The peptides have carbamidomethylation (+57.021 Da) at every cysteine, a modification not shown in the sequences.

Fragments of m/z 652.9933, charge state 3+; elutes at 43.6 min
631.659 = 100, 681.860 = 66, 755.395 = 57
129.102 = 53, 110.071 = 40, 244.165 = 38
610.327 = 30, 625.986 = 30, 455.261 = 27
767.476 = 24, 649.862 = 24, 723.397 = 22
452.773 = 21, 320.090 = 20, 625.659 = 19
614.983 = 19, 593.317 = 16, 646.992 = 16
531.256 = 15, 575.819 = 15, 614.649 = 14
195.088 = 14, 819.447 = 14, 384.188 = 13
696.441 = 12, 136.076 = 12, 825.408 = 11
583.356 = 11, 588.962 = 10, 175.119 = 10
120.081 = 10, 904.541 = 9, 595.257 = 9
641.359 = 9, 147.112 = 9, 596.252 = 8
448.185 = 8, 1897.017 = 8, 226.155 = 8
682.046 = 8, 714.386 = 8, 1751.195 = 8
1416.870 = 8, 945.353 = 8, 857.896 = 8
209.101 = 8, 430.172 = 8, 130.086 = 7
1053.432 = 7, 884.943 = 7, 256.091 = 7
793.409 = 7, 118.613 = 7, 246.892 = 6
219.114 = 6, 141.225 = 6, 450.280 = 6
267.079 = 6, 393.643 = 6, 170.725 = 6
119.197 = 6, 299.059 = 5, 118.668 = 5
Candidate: DGM(ox)KFPDM(ox)VHALKPNPK (0.99)
PTMs: oxidation on M3 and oxidation on M8; Error: -0.9 ppm; Bonds covered: 12 of 16; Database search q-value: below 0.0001; Neutral mass: 1955.958 Da; Order taken from the database: G2-M3, P6-D7, M8-V9, P14-N15
Fragment matches: {"631.659": "precursor-CH4SO+++", "681.860": "y(12)++", "755.395": "y(13)++", "129.102": "y(1)-H2O", "110.071": "immonium H", "244.165": "y(2)", "455.261": "y(4)", "767.476": "y(7)", "649.862": "y(12)-CH4SO++", "723.397": "y(13)-CH4SO++", "452.773": "y(8)++", "320.090": "b(3)", "614.983": "y(16)+++ M+1", "646.992": "precursor-H2O+++", "531.256": "b(5)-CH4SO", "575.819": "y(10)++", "614.649": "y(16)+++", "819.447": "y(14)++", "384.188": "b(4)-CH4SO", "696.441": "y(6)", "583.356": "y(5)", "120.081": "immonium F", "904.541": "y(8)", "595.257": "b(5)", "147.112": "y(1)", "596.252": "int. PDM(ox)VH", "448.185": "b(4)", "226.155": "y(2)-H2O", "209.101": "int. HA", "430.172": "b(4)-H2O", "130.086": "y(1)-NH3", "1053.432": "b(9)", "256.091": "b(3)-CH4SO", "450.280": "int. HALK"}

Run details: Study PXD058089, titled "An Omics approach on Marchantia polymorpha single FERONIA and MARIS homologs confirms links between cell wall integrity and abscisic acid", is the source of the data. Source organism: Marchantia polymorpha. Recorded for this sample: run type: fraction series; material: thallus with rhizoids; pooled conditions: Tak-1, Tak-2, Mpfer-1, Mpmri-1; extract: strong cation exchange fractionation; fraction: SCX fraction 8. The digestion used trypsin. Mass spectrometer Q Exactive Plus, fragmentation HCD.